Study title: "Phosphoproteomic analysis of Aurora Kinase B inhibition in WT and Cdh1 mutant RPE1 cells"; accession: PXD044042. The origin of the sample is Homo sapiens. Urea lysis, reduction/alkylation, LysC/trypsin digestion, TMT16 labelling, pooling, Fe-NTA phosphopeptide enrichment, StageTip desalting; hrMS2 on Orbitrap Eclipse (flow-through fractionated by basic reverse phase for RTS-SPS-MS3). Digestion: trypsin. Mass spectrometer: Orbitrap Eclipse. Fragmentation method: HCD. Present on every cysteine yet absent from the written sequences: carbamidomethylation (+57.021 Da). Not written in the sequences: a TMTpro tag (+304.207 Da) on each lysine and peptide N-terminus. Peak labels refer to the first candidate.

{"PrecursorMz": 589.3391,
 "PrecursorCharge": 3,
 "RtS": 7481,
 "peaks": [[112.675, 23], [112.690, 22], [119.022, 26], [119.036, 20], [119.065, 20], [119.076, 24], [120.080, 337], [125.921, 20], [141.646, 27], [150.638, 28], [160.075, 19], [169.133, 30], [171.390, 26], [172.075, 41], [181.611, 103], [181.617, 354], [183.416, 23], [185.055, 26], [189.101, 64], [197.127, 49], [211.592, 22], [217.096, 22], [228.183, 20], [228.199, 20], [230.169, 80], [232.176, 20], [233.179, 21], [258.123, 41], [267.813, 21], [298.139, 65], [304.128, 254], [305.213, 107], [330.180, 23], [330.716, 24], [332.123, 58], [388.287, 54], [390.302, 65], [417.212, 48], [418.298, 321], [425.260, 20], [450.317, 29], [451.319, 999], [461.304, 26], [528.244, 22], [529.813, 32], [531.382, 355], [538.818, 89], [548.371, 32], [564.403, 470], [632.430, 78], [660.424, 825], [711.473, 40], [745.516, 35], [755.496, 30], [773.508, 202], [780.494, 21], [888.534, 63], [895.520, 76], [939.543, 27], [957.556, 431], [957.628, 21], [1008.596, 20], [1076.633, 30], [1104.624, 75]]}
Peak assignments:
120.080: immonium F
305.213: tag ion
390.302: a1
418.298: b1
451.319: y1
531.382: b2
564.403: y2
632.430: a3
660.424: b3
711.473: y3
745.516: a4
755.496: b4-18
773.508: b4
780.494: y4-98
888.534: b5
895.520: y5-98
957.556: b6-98
1008.596: y6-98
1104.624: b7-98
Ranking:
* LLELDS(+79.97)FLK (confidence 99%)
Molecular formula: C67[13C]14H135N12[15N]4O24P; Error: +1.7 ppm; Matched intensity: 69%; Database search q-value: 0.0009; From protein: Proteasome activator complex subunit 3 (PSME3, P61289); Residues: 38-46; Precursor neutral mass: 1764.995 Da